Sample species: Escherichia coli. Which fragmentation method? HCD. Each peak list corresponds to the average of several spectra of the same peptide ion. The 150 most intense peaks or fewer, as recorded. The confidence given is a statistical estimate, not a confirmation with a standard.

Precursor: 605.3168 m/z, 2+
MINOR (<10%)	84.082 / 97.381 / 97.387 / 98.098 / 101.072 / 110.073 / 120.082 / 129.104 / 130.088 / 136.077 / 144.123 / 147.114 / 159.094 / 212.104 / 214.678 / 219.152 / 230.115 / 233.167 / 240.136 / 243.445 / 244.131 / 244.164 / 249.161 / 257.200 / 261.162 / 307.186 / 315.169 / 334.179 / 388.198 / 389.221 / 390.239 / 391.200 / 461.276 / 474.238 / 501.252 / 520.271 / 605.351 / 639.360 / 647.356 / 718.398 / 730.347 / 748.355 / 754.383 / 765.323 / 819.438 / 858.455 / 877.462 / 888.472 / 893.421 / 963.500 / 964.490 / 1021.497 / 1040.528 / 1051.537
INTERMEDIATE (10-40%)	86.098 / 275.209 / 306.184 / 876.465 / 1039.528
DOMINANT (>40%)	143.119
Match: [Carbamidomethyl]-IYGTAWADKK (0.99)
Elemental formula: C56H84N14O16
Monoisotopic mass: 1208.6190 Da
Bond coverage: 9 of 9
From protein: Threonine--tRNA ligase (thrS, P0A8M3)
Species: Escherichia coli
Residues the ladder does not order: none
Fragment assignments: 143.119 (a1) | 306.184 (a2) | 876.465 (y8) | 1039.528 (y9) | 275.209 (y2) | 86.098 (imm L/I) | 129.104 (y1-H2O) | 877.462 (y8 isotope) | 1040.528 (y9 isotope) | 136.077 (imm Y) | 84.082 (imm K-NH3) | 147.114 (y1) | 390.239 (y3) | 461.276 (y4) | 307.186 (a2 isotope) | 334.179 (b2) | 130.088 (y1-NH3) | 647.356 (y5) | 391.200 (b3) | 144.123 (a1 isotope) | 159.094 (imm W) | 244.131 (int. DK) | 819.438 (y7) | 718.398 (y6) | 858.455 (y8-H2O) | 474.238 (b4-H2O) | 501.252 (int. WADK) | 520.271 (y9²⁺) | 315.169 (int. ADK) | 212.104 (int. GTA-H2O) | 230.115 (int. GTA) | 257.200 (y2-H2O)